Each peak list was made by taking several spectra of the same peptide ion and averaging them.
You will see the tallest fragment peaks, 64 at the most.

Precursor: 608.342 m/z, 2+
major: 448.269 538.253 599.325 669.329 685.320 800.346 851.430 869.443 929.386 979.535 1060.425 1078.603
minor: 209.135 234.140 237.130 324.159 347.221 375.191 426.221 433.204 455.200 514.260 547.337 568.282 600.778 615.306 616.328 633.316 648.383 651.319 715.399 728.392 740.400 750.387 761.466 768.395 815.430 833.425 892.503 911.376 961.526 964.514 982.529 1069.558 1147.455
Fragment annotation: a2 209.135, y2 234.140, b2 237.130, b3 324.159, y3 347.221, b8-H2O²⁺ 426.221, int(SMIT) 433.204, y4 448.269, b4 455.200, y5 547.337, b5 568.282, p-H2O²⁺ 599.325, y6 648.383, b6-H2O 651.319, b6 669.329, a7 740.400, b7-H2O 750.387, y7 761.466, b7 768.395, b8-H2O 851.430, b8 869.443, y8 892.503, y9-H2O 961.526, b9-H2O 964.514, y9 979.535, b9 982.529, b10 1069.558, y10 1078.603
Candidates, best first:
1. HVSMITVTLSK - 99%
Mods: none
Formula: C53H94N14O16S
Intensity explained: 52%
Bonds covered: 10 of 10
Order not shown by the fragments: none

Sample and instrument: Sample: Zea mays. Fragmentation technique: CID.